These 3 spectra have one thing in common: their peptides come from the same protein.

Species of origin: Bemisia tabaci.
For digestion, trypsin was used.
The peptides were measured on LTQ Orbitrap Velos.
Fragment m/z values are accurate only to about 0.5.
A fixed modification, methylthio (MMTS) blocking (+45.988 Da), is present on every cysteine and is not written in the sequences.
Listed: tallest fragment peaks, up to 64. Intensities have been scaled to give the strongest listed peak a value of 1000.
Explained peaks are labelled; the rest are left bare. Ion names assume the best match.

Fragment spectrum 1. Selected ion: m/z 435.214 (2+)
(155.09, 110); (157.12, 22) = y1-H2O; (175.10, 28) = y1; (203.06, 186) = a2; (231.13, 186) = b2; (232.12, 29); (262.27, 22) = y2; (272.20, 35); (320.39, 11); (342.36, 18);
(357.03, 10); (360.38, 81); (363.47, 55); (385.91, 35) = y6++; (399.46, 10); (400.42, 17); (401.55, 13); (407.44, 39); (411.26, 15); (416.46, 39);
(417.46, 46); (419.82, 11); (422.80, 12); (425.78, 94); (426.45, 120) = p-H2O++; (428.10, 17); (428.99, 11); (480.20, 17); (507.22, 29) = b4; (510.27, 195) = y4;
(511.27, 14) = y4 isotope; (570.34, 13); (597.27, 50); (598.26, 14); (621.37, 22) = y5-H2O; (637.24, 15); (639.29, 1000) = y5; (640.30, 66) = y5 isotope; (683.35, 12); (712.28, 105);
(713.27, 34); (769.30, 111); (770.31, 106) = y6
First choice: VMEFTSR - 99%

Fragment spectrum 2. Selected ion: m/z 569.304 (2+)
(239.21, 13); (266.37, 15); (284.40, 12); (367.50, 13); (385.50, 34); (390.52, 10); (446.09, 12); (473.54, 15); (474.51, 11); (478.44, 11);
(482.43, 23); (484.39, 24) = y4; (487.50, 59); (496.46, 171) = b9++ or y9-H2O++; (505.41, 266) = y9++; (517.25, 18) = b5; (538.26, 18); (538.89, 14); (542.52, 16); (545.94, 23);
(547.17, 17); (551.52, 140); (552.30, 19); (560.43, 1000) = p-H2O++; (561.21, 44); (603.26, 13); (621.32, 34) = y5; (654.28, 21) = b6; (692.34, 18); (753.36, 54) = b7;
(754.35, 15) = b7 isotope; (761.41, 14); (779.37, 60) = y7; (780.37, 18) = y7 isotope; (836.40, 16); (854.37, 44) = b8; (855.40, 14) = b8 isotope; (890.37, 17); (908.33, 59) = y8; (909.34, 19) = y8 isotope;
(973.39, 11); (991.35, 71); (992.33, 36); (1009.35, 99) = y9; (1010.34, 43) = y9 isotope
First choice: KTESAHVTHK - 99%

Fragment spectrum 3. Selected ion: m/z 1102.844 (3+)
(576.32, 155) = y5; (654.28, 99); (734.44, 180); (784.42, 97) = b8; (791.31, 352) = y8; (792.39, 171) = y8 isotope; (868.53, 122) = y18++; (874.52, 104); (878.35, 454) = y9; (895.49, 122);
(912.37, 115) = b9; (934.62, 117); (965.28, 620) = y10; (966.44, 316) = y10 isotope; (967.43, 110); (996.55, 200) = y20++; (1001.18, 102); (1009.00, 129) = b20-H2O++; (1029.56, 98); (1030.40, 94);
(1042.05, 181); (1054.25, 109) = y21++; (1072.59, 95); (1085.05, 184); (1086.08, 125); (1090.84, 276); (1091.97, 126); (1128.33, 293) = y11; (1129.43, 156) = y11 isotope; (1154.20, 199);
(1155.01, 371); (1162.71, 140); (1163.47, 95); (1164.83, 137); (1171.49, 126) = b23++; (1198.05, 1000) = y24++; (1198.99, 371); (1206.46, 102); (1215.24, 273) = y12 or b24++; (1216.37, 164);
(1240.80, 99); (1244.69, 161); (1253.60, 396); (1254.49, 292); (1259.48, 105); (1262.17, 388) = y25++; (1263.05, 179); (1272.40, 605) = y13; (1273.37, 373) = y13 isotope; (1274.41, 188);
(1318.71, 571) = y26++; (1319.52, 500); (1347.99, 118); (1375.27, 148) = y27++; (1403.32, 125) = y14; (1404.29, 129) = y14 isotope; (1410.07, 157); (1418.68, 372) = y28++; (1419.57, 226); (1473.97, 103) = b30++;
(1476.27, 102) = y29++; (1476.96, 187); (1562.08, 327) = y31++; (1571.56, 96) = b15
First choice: ALGNDSLLQSSNDKQSGSTMGSYSSGSASQSVR - 99%

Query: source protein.
UBA domain-containing protein (BEMITA_LOCUS12411, A0A9P0G1C5).

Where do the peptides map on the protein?
KTESAHVTHK (37-46), VMEFTSR (77-83), ALGNDSLLQSSNDKQSGSTMGSYSSGSASQSVR (596-628).

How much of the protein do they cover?
Coverage: 50 of 1211 residues, 4%.